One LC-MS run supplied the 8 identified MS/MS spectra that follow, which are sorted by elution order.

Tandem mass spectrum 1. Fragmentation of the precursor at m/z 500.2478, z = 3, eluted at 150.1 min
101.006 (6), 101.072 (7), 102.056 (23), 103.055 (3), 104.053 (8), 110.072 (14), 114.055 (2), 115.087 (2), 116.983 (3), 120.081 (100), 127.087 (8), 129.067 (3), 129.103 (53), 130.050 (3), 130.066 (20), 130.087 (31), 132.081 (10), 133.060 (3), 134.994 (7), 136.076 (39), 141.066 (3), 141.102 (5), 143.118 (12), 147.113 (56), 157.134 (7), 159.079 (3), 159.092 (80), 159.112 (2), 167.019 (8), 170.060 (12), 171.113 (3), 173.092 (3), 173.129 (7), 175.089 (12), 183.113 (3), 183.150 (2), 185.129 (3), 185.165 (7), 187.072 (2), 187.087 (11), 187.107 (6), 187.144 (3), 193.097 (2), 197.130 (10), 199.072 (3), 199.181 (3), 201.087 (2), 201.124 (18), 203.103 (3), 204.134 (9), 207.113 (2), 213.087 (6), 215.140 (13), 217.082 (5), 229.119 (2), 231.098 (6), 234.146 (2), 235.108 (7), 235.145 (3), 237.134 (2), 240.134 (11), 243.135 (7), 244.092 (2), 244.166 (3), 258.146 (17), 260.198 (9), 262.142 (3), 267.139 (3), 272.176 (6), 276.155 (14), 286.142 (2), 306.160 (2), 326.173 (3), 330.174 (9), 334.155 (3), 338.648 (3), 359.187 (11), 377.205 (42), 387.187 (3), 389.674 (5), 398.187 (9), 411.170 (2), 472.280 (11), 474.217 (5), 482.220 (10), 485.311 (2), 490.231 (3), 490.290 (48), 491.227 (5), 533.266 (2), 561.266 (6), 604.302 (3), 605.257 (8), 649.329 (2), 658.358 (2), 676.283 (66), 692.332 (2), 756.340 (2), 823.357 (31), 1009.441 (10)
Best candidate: AMRMADFWLTEK
Reliability: secure
Error: +7.1 ppm
Ions assigned:
102.056 immonium E
104.053 immonium M
120.081 immonium F
129.103 y1-H2O
130.066 y2-NH3^2+
130.087 y1-NH3
147.113 y1
159.079 internal-AD-CO
159.092 immonium W
175.089 a2
187.072 internal-AD
187.144 internal-LT-CO
197.130 internal-LT-H2O
203.103 internal-TE-CO
213.087 internal-TE-H2O
215.140 internal-LT
231.098 internal-TE
237.134 y4-NH3^2+
258.146 y2-H2O
276.155 y2
306.160 internal-FW-CO
330.174 y5-NH3^2+
334.155 internal-FW
338.648 b6^2+
359.187 b3
377.205 y3
472.280 y4-H2O
474.217 internal-RMAD
490.231 b4
490.290 y4
533.266 a5
561.266 b5
658.358 y5-H2O
676.283 b6
823.357 b7
1009.441 b8

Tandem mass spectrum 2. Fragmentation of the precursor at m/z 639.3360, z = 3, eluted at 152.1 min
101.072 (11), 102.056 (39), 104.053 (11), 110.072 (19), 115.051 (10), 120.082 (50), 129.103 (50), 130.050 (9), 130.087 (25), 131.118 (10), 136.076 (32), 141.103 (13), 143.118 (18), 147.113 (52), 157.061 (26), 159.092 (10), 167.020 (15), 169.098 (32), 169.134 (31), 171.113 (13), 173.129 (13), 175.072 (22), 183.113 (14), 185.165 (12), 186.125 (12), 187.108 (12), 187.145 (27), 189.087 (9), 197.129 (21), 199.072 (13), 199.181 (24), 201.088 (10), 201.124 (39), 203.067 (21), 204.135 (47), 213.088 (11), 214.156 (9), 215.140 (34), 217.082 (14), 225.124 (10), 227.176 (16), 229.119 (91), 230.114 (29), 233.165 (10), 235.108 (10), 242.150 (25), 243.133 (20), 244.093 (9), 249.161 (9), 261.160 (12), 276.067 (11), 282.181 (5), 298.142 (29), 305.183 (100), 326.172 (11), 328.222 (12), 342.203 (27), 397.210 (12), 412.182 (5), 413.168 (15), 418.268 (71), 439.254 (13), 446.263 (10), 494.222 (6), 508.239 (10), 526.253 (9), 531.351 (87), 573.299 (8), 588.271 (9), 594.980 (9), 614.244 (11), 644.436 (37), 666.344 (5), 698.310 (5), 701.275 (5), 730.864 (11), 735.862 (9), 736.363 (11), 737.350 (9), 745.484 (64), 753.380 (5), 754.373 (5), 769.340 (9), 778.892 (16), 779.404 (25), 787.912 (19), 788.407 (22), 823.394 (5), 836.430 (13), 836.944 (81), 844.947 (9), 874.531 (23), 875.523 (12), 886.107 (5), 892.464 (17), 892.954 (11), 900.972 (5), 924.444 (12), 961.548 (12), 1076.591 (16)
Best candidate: IDLPAENSN[+0.9840]SETIIITGK
Reliability: probable
Also possible: IDLPAEN[+0.9840]SNSETIIITGK - outside chance
The peaks do not settle the modification site.
Error: +3.9 ppm
Ions assigned, taking the likeliest candidate:
102.056 immonium E
129.103 y1-H2O
130.087 y1-NH3
147.113 y1
186.125 y2-H2O
187.108 y2-NH3
201.124 a2
204.135 y2
229.119 b2
282.181 internal-LPA
298.142 internal-PAE
305.183 y3
326.172 internal-DLP
328.222 internal-TII
342.203 b3
397.210 internal-DLPA
412.182 internal-PAEN
418.268 y4
439.254 b4
531.351 y5
614.244 internal-PAENSN[+0.9840]
644.436 y6
730.864 y14-NH3^2+
745.484 y7
753.380 b7
778.892 y15-H2O^2+
874.531 y8
892.954 y17-H2O^2+
1076.591 y10

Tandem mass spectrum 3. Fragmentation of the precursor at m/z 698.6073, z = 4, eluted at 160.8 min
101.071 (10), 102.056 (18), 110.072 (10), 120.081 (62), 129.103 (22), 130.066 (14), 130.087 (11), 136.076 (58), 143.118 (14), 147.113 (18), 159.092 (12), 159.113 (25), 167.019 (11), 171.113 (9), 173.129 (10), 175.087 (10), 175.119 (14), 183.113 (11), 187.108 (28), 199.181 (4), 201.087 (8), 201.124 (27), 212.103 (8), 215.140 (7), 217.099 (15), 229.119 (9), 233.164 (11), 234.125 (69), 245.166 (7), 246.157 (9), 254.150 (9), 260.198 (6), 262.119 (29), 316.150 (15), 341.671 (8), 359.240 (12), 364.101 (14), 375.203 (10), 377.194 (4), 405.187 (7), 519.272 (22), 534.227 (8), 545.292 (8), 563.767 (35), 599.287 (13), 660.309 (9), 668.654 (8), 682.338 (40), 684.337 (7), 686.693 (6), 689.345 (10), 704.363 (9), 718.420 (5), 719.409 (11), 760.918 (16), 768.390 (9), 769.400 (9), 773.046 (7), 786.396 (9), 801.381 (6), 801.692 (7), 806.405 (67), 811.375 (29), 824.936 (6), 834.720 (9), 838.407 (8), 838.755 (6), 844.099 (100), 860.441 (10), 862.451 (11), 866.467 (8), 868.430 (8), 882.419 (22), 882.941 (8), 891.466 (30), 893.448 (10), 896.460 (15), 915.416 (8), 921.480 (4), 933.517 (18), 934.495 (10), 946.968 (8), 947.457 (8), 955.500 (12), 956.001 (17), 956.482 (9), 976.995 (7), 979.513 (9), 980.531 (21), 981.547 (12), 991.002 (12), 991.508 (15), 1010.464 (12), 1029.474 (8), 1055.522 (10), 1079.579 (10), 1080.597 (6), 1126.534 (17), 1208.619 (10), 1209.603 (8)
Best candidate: NFITAEELRRELPPDQAEYC[+57.0215]IAR
Reliability: secure
Error: +8.7 ppm
Ions assigned:
101.071 immonium Q
102.056 immonium E
120.081 immonium F
136.076 immonium Y
175.119 y1
201.087 internal-AE
215.140 internal-IT
234.125 a2
246.157 y2
262.119 b2
341.671 y5^2+
359.240 y3
375.203 b3
519.272 y4
660.309 y11^2+
682.338 y5
806.405 y20^3+
811.375 y6
824.936 b14-H2O^2+
844.099 y21^3+
882.419 y7
882.941 b15-NH3^2+
891.466 b15^2+
946.968 b16-NH3^2+
955.500 b16^2+
956.001 b16^2+ iso1
991.002 b17^2+
991.508 b17^2+ iso1
1010.464 y8
1055.522 b18^2+

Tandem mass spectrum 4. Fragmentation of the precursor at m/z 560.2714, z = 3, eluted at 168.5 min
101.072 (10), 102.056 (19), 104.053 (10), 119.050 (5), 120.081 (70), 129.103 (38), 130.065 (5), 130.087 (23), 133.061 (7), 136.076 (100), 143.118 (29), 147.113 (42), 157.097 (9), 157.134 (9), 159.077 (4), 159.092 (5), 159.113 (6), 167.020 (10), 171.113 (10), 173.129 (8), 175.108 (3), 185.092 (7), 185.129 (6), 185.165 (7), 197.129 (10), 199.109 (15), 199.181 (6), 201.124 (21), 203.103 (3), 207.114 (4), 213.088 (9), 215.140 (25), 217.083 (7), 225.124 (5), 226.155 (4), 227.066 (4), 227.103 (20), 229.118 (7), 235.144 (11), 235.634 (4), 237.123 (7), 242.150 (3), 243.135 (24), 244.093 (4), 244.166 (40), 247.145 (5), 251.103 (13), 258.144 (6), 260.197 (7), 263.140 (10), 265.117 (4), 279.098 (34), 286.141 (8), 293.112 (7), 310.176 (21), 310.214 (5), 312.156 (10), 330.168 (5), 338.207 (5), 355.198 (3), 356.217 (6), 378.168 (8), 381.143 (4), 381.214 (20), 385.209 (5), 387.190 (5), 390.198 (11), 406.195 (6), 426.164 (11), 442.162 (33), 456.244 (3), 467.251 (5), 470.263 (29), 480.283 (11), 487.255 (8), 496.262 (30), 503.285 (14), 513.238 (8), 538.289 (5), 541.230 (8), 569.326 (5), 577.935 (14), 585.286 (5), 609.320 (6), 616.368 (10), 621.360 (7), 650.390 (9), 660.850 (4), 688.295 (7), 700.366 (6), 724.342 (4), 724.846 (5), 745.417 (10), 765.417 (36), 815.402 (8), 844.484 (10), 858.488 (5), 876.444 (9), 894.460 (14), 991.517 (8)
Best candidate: YDYVFPEN[+0.9840]GLVAYK
Reliability: probable
Error: -0.2 ppm
Ions assigned:
102.056 immonium E
120.081 immonium F
129.103 y1-H2O
130.087 y1-NH3
136.076 immonium Y
143.118 internal-GL-CO
147.113 y1
171.113 internal-GL
199.109 internal-PE-CO
227.103 internal-PE
235.144 internal-YV-CO
247.145 internal-VF
251.103 a2
263.140 internal-YV
279.098 b2
286.141 internal-N[+0.9840]GL
310.176 y2
378.168 internal-DYV
381.214 y3
385.209 internal-N[+0.9840]GLV
442.162 b3
480.283 y4
487.255 y9-H2O^2+
496.262 y9^2+
513.238 a4
541.230 b4
650.390 y6
688.295 b5
765.417 y7
876.444 y8-H2O
894.460 y8
991.517 y9

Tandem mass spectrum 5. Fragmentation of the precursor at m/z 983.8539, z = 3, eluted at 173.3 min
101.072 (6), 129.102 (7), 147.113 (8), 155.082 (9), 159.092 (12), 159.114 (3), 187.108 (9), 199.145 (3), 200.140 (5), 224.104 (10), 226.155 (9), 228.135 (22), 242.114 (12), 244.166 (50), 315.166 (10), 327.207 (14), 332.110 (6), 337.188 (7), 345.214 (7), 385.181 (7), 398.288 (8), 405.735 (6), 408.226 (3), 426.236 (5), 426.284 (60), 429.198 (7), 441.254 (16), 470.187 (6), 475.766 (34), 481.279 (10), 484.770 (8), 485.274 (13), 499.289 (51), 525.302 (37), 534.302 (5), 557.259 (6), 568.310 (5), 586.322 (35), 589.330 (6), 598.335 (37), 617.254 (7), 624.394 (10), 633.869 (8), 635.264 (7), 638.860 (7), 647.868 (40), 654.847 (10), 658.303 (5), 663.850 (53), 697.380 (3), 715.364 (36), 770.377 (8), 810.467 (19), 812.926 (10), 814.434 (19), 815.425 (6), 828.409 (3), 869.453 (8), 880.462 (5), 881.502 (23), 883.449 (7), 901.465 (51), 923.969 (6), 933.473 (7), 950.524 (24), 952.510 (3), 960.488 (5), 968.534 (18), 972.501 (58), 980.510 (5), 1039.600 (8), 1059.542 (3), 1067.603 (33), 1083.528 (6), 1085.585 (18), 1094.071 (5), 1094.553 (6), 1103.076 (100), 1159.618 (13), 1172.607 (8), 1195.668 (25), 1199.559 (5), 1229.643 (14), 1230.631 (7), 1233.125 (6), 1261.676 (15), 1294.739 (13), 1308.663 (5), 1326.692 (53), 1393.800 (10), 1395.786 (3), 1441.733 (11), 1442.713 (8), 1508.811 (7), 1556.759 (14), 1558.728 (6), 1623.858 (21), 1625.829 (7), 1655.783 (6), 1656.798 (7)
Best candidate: VRAVPTWASVQVVDDPGSLASVESPGTPK
Reliability: secure
Error: +5.3 ppm
Ions assigned:
101.072 immonium Q
129.102 y1-H2O
147.113 y1
155.082 internal-PG
159.092 immonium W
159.114 internal-SV-CO
187.108 internal-SV
199.145 internal-VV
200.140 internal-VQ-CO
224.104 internal-PGS-H2O
226.155 y2-H2O
228.135 internal-VQ
242.114 internal-PGS
244.166 y2
315.166 internal-SVQ
327.207 y3-H2O
345.214 y3
398.288 a4
405.735 b7^2+
426.236 internal-PGSLA
426.284 b4
429.198 internal-VVDD
441.254 b8^2+
475.766 b9-H2O^2+
481.279 y5-H2O
484.770 b9^2+
499.289 y5
525.302 b10-H2O^2+
534.302 b10^2+
568.310 y6-H2O
586.322 y6
589.330 b11-H2O^2+
598.335 b11^2+
638.860 b12-H2O^2+
647.868 b12^2+
654.847 y14-H2O^2+
663.850 y14^2+
715.364 y7
810.467 b7
814.434 y8
828.409 y17^2+
880.462 b17-H2O^2+
881.502 b8
883.449 y9-H2O
901.465 y9
950.524 b9-H2O
968.534 b9
972.501 y10
1067.603 b10
1085.585 y11
1195.668 b11
1229.643 y13
1294.739 b12
1326.692 y14
1393.800 b13
1441.733 y15
1556.759 y16
1623.858 b15

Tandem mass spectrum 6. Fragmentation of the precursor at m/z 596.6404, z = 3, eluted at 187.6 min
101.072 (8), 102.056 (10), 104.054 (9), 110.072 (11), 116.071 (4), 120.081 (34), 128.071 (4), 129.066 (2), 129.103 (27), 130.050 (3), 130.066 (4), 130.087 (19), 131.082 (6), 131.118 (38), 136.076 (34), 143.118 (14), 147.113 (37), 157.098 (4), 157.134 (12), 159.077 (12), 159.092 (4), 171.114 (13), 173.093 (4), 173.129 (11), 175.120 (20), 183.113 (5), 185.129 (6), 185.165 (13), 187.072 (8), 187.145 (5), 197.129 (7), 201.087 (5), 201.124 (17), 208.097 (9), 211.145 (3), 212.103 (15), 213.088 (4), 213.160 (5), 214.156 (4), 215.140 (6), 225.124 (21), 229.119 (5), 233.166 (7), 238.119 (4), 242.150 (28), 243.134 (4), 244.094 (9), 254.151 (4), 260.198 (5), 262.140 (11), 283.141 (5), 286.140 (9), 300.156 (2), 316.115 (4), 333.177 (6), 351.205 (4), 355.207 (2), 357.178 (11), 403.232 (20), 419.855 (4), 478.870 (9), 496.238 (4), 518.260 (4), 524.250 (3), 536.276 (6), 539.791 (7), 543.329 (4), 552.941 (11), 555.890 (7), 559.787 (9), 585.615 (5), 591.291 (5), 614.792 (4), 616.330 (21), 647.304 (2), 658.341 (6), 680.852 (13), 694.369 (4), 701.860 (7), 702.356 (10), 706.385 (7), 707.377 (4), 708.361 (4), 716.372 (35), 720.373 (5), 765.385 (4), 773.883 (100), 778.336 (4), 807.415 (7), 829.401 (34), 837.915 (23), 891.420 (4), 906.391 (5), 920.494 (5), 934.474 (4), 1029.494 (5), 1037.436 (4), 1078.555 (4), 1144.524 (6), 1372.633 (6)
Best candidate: LQDAEIARLMEDLDR
Reliability: secure
Error: +6.2 ppm
Ions assigned:
101.072 immonium Q
102.056 immonium E
104.054 immonium M
175.120 y1
214.156 a2
225.124 b2-NH3
242.150 b2
316.115 internal-DAE
357.178 b3
403.232 y3
518.260 y4
559.787 y9^2+
616.330 y10^2+
647.304 y5
680.852 y11^2+
716.372 y12^2+
773.883 y13^2+
778.336 y6
829.401 y14-NH3^2+
837.915 y14^2+
891.420 y7

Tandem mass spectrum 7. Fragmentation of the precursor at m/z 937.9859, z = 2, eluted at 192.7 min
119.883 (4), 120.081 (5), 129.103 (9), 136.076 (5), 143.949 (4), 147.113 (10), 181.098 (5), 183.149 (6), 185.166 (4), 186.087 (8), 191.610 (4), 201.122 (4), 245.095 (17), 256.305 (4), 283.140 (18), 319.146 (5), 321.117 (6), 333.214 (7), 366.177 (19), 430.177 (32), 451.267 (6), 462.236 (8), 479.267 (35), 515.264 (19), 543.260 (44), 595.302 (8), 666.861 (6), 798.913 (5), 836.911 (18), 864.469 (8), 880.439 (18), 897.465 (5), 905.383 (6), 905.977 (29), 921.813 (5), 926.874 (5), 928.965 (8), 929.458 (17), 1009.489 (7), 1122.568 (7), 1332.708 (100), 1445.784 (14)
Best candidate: M[+15.9949]PGQLPILEGEVFDSVK
Reliability: secure
Error: +4.1 ppm
Ions assigned:
120.081 immonium F
129.103 y1-H2O
147.113 y1
181.098 b2-CH4SO
186.087 internal-GQ
245.095 b2
283.140 internal-PGQ
333.214 y3
366.177 b4-CH4SO
430.177 b4
515.264 a5
543.260 b5
595.302 y5
666.861 y12^2+
864.469 y16^2+
880.439 y8
928.965 precursor-H2O^2+
929.458 precursor-NH3^2+
1009.489 y9
1122.568 y10
1332.708 y12
1445.784 y13

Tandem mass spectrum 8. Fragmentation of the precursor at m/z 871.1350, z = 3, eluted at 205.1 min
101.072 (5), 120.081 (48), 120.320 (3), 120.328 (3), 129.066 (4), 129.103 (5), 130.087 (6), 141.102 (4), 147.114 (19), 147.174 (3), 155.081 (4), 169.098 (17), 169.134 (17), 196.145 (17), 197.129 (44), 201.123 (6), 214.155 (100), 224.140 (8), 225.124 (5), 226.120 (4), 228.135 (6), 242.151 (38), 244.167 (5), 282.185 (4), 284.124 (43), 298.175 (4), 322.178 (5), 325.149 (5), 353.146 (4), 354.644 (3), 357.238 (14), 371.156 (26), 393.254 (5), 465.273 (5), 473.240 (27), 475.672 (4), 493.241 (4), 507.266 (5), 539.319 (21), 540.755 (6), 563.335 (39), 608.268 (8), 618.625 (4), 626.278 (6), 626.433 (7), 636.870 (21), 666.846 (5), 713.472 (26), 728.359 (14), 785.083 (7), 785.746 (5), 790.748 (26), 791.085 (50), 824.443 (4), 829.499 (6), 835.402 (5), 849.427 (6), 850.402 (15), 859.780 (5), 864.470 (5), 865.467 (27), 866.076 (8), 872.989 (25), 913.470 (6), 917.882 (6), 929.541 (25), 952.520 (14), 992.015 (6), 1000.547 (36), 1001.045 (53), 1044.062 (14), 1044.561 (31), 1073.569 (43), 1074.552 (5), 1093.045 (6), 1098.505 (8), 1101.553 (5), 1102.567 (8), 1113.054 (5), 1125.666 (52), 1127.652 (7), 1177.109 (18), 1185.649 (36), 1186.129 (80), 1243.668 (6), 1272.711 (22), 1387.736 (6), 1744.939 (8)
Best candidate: QLPADSPGTPFLDFPVTDSPRILK
Reliability: secure
Error: +5.3 ppm
Ions assigned:
101.072 a1
120.081 immonium F
129.103 y1-H2O
130.087 y1-NH3
141.102 internal-PA-CO
147.114 y1
155.081 internal-PG
169.098 internal-PA
169.134 internal-PV-CO
197.129 internal-PV
201.123 internal-VT
214.155 a2
224.140 b2-H2O
225.124 b2-NH3
242.151 b2
284.124 internal-PAD
298.175 internal-PVT
322.178 b3-NH3
357.238 y6^2+
371.156 internal-PADS
465.273 y8^2+
473.240 internal-PFLD
507.266 b5-H2O
563.335 y10^2+
626.433 y5
636.870 y11^2+
713.472 y6
790.748 y22^3+
791.085 y22^3+ iso1
824.443 y14^2+
850.402 b9-NH3
864.470 y15-NH3^2+
865.467 precursor-NH3^3+
872.989 y15^2+
929.541 y8
992.015 y18-NH3^2+
1000.547 y18^2+
1001.045 y18^2+ iso1
1044.062 y19^2+
1044.561 y19^2+ iso1
1093.045 y20-NH3^2+
1125.666 y10
1177.109 y22-NH3^2+
1272.711 y11
1387.736 y12
1744.939 y15

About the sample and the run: Biological source: Homo sapiens. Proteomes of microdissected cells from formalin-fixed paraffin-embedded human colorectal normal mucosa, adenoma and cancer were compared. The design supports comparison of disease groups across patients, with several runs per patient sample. Recorded for this sample: material: colorectal tissue, microdissected cells (FFPE); clinical group: normal mucosa. The digest was prepared with trypsin. Which fragmentation method? HCD.